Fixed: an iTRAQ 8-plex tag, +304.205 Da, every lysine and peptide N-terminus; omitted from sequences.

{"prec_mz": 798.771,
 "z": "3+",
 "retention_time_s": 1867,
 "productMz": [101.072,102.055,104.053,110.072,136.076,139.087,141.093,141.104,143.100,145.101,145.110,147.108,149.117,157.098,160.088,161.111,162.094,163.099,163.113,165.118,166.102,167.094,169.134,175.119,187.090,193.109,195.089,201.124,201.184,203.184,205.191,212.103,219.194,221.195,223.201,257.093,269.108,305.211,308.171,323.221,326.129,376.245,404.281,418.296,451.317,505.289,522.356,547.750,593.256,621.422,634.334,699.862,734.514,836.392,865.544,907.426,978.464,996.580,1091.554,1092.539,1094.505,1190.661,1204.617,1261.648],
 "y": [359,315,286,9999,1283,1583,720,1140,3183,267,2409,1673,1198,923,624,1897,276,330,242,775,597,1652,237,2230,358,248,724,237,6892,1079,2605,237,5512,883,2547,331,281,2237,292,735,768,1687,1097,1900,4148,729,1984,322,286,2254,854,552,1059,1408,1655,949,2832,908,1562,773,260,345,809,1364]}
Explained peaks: 451.317 is y1 +K; 522.356 is y2 +A; 621.422 is y3 +V; 734.514 is y4 +I; 865.544 is y5 +M; 996.580 is y6 +M; 1190.661 is y8 +GH; 376.245 is b1 +A; 505.289 is b2 +E; 634.334 is b3 +E; 836.392 is b5 +SD; 907.426 is b6 +A; 978.464 is b7 +A; 1091.554 is b8 +L; 1204.617 is b9 +L; 1261.648 is b10 +G; 699.862 is b11^2 +H; 308.171 is int LGH; 326.129 is int GHM; 102.055 is E immonium; 104.053 is M immonium; 110.072 is H immonium; 305.211 is whole tag
Proposed peptide: AEESDAALLGHMMIVAK - 99%
Mods: only the fixed ones; Elemental formula: C90[13C]14H176N26[15N]2O31S2; Theoretical neutral mass: 2393.2908 Da; Cleavages seen: 15 of 16; Protein match: Histidine triad nucleotide binding protein 1 (A0A3Q1FDM3); Protein positions: 89-105; Protein's organism: Acanthochromis polyacanthus; Neutral mass: 2393.291 Da; Stretches of unproven order: S4-D5

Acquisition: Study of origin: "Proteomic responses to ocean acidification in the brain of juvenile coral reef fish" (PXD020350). Sample from Acanthochromis polyacanthus. Sample details: material: whole brain; time: juvenile, 5 weeks old; extract: protein, tryptic peptides, SCX fractionated; mixed channels: control and elevated CO2 (short-term, long-term, inter-generational) for sensitive and tolerant parental phenotypes. Proteins were digested with trypsin. Instrument: Q Exactive HF.